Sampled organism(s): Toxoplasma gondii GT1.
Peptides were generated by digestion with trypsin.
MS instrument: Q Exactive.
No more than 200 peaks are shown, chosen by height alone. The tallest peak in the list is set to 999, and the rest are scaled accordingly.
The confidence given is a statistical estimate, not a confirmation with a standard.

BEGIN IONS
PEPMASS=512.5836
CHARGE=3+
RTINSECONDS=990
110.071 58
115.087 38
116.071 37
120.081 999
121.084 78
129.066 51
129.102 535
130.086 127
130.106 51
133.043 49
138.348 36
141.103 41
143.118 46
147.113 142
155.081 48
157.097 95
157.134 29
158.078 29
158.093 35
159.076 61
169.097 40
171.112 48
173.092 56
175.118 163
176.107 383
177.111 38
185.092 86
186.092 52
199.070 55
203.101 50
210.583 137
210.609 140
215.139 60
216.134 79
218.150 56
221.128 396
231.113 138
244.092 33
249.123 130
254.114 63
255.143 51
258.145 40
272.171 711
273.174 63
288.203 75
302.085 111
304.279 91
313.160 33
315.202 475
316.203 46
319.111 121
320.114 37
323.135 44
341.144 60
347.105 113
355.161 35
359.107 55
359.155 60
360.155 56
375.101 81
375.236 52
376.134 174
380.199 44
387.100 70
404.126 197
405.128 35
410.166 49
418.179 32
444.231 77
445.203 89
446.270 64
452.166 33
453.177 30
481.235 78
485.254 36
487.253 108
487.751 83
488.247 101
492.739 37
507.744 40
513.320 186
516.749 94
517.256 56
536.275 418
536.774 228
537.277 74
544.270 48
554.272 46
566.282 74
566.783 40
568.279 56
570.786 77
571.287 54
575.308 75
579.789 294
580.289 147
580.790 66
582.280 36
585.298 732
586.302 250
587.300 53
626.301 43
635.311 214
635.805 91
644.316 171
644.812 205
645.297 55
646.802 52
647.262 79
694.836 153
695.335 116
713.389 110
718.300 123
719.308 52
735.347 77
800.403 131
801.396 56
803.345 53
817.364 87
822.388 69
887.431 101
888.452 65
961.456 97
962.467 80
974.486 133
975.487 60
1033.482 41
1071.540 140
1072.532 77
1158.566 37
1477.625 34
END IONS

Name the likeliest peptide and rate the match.
FTESPSSSKPSEPR, probability 99%

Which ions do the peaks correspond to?
175.118 y1
272.171 y2
488.247 y4
585.298 y5
713.389 y6
444.231 y8++
974.486 y9
1071.540 y10
536.275 y10++
1158.566 y11
579.789 y11++
644.316 y12++
694.836 y13++
249.123 b2
158.093 y1-NH3
255.143 y2-NH3
570.786 y11-H2O++
635.311 y12-H2O++
231.113 b2-H2O
718.300 b7-H2O
221.128 a2
157.097 int. SP-CO
185.092 int. SP
216.134 int. SK
359.155 int. SPSS
487.253 int. PSSSK
120.081 F immonium
121.084 F immonium 13C
273.174 y2 13C
536.774 y10++ 13C
537.277 y10++ 13C2
571.287 y11-H2O++ 13C
580.289 y11++ 13C
580.790 y11++ 13C2
586.302 y5 13C
587.300 y5 13C2
644.812 y12++ 13C
695.335 y13++ 13C
719.308 b7-H2O 13C
975.487 y9 13C

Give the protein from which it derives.
Putative adenylate cyclase (TGGT1_270865, S7WDA0), residues 1835 to 1848.

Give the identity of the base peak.
m/z: 120.081 | Ion: F immonium | Description: the immonium ion of phenylalanine

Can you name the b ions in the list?
b2.